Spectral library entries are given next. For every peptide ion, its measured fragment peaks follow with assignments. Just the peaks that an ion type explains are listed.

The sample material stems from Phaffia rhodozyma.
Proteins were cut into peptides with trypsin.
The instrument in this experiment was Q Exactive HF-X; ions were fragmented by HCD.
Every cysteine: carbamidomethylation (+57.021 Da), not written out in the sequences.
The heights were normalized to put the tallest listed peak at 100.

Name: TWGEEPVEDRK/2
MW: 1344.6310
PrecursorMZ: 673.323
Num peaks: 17
129.102 17 y1-H2O
147.113 24 y1
159.092 10 Imm-W
187.071 7 int GE
260.139 84 a2
288.134 50 b2
303.214 21 y2
345.155 11 b3
418.242 10 y3
474.200 10 b4
529.759 12 y9++
622.798 11 y10++
743.404 68 y6
872.447 28 y7
1001.491 13 y8
1040.499 10 y9-H2O
1058.509 100 y9
Probability: 0.99